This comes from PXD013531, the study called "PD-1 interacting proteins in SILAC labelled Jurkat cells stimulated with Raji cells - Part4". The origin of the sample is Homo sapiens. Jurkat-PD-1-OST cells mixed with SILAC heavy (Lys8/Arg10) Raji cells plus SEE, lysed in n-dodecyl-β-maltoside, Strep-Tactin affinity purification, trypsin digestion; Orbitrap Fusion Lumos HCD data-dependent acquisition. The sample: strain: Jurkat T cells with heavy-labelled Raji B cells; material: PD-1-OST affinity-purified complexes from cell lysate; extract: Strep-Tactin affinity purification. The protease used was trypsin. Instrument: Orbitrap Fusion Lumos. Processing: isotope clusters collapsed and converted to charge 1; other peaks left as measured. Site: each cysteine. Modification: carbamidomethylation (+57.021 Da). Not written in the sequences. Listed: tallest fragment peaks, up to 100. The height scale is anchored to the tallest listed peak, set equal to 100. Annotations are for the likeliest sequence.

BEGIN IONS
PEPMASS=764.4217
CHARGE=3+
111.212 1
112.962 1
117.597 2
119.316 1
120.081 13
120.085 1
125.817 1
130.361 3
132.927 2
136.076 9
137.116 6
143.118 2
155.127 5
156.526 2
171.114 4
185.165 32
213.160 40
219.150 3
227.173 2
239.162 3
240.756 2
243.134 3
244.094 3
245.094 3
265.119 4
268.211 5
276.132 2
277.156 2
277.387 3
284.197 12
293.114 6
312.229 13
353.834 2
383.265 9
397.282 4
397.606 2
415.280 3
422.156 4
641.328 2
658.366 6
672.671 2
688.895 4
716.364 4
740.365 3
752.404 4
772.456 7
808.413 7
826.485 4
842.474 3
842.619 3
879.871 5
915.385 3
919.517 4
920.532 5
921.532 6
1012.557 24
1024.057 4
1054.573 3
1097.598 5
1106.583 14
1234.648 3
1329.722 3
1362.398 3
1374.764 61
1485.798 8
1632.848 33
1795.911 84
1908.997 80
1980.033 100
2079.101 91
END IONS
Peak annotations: {"155.127": "y1 +K[+8.0142]", "268.211": "y2 +L", "415.280": "y3 +F", "1012.557": "y9", "1374.764": "y12 +PEK[+8.0142]", "752.404": "y13++ +E", "1632.848": "y14 +E", "1795.911": "y15 +Y", "1908.997": "y16 +L", "1980.033": "y17 +A", "2079.101": "y18 +V", "213.160": "b2 +VL", "312.229": "b3 +V", "383.265": "b4 +A", "137.116": "y1-H2O", "1485.798": "y13-H2O", "808.413": "y14-NH3++", "185.165": "a2", "143.118": "internal VA-CO", "171.114": "internal VA", "265.119": "internal YE-CO", "277.156": "internal LY", "284.197": "internal LVA", "293.114": "internal YE", "397.282": "internal LVAL", "422.156": "internal YEE", "120.081": "immonium F", "136.076": "immonium Y"}
Match: VLVALYEEPEK[+8.0142]PNSALDFLK[+8.0142] (99%)
Mods: a heavy SILAC label on K11 and a heavy SILAC label on K20
Calculated mass: 2290.2431 Da
Mass error: +0.1 ppm
Intensity explained: 83%
Bonds covered: 11 of 19
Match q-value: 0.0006
Taxon: Homo sapiens
Residues the ladder does not order: V1-L2, P9-K11, P12-D17